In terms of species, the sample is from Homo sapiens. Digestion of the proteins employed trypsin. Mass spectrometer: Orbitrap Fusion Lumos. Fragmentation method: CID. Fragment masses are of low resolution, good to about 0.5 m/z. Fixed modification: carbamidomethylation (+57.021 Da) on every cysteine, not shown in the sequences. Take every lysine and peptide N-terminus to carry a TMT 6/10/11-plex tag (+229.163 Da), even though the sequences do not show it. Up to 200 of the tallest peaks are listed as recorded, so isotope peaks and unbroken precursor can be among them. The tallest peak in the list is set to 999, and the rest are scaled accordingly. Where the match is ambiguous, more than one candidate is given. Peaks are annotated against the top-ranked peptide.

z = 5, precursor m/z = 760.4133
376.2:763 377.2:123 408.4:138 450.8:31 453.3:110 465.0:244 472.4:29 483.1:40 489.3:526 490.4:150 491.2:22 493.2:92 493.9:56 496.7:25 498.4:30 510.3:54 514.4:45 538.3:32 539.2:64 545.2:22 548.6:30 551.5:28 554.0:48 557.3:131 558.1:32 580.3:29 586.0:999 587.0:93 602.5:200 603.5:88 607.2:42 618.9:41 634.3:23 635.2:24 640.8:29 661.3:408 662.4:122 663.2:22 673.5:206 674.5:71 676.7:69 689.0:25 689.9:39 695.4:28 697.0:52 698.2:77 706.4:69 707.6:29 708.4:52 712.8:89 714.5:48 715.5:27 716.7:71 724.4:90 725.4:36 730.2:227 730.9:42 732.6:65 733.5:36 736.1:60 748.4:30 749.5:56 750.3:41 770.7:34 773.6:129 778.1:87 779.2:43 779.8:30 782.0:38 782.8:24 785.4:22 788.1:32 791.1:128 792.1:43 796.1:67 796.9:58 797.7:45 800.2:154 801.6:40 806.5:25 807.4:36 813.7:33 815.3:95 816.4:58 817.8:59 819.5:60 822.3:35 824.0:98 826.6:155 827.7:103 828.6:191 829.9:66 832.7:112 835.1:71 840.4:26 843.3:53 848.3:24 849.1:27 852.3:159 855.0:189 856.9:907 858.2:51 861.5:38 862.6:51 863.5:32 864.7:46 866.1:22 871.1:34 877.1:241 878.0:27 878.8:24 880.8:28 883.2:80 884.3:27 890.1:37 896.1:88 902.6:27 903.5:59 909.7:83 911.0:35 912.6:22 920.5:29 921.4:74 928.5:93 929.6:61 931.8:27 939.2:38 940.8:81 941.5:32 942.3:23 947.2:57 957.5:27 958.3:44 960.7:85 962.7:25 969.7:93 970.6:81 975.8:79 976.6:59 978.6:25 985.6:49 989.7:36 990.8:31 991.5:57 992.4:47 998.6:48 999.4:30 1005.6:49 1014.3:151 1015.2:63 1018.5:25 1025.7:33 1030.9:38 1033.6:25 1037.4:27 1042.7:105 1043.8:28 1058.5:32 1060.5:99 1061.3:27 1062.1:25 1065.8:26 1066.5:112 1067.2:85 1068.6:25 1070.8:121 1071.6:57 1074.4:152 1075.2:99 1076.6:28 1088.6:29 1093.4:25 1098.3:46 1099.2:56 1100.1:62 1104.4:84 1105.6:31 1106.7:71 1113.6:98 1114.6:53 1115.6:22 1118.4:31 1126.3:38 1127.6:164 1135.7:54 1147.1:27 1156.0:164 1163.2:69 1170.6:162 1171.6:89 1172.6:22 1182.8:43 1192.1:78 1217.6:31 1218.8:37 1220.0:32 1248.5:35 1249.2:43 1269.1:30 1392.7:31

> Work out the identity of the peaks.
y1 +K 376.2 | y2 +L 489.3 | y3 +L 602.5 | y4 +A 673.5 | y7 +SSL 960.7 | y13(2+) 832.7 | y14(2+) +T 883.2 | y18(2+) 1074.4 | b5 661.3 | b7 +PG 815.3 | b8 +L 928.5 | b9 +G 985.6 | b10 +Q 1113.6 | b11 +G 1170.6 | b11(2+) 586.0 | y1+i 377.2 | y2+i 490.4 | y3+i 603.5 | b5+i 662.4 | y4+i 674.5 | b7+i 816.4 | b8+i 929.6 | b10+i 1114.6 | b11+i 1171.6

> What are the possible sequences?
LGGGM(ox)PGLGQGPPTDAPAVDTAEQVYISSLALLK, 99%

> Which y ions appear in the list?
y1, y2, y3, y4, y7, y13, y14 and y18.